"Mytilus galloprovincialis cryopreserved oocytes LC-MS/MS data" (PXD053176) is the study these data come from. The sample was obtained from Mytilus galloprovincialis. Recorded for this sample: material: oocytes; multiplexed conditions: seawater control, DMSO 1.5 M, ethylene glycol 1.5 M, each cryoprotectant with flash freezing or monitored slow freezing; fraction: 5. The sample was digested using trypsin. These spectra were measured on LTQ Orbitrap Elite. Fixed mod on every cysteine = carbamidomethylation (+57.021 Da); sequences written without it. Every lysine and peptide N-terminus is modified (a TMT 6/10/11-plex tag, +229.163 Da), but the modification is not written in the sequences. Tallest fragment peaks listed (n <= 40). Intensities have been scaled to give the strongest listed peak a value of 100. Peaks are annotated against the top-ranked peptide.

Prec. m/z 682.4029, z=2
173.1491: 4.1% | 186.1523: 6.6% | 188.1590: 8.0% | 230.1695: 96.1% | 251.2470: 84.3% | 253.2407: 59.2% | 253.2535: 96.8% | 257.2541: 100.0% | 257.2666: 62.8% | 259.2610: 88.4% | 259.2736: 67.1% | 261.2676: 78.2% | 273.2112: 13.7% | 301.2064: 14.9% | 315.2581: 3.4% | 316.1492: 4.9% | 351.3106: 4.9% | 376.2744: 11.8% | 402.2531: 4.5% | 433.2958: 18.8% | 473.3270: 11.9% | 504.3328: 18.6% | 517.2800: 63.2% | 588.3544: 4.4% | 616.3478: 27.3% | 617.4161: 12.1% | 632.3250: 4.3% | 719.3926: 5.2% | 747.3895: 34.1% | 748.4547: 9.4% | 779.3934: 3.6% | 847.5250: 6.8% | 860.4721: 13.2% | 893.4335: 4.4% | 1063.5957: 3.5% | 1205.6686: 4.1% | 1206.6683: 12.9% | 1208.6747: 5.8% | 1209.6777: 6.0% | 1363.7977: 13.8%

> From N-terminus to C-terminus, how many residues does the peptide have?
9 residues.

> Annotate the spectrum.
whole tag 230.1695, a1 273.2112, b1 301.2064, internal TDV 316.1492, y1 376.2744, b2 402.2531, y2 433.2958, y3 504.3328, b3 517.2800, a4 588.3544, b4 616.3478, y4 617.4161, a5 719.3926, b5 747.3895, y5 748.4547, y6 847.5250, b6 860.4721, y8 1063.5957, parent 1363.7977

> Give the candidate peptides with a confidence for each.
1. ATDVMLAGK, 0.99

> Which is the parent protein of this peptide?
Adenosylhomocysteinase (MGAL_10B091492, A0A8B6DSL8), residues 207 to 215.

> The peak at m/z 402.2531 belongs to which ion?
You are looking at b2 at m/z 402.2531, which corresponds to the first 2 residues (AT), charge 1+.